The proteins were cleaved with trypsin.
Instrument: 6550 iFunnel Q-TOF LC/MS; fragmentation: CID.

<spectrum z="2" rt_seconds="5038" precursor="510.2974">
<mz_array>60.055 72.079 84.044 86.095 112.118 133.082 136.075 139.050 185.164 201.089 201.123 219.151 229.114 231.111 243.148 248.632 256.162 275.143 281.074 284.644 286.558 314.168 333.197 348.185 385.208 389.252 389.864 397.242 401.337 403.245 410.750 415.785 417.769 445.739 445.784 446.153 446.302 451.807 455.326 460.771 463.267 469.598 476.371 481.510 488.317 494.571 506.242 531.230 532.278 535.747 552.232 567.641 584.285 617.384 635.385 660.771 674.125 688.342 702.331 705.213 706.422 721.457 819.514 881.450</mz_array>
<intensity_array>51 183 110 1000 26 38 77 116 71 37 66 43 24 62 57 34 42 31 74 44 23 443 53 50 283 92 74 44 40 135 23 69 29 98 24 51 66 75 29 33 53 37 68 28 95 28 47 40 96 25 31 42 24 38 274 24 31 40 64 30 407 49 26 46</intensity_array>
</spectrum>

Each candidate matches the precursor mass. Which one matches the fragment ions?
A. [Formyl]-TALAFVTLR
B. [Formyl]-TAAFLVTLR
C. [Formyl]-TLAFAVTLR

The answer is A, [Formyl]-TALAFVTLR. The b and y ion matches total 10 for A, 6 for B and 6 for C.

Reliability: 0.90
Annotated peaks:
ion	m/z
imm(V)	72.079
imm(L/I)	86.095
b2	201.089
int VT	201.123
b3	314.168
b4	385.208
y3	389.252
y8 2+	445.784
y4	488.317
b5	532.278
y5-H2O	617.384
y5	635.385
y6	706.422
y7	819.514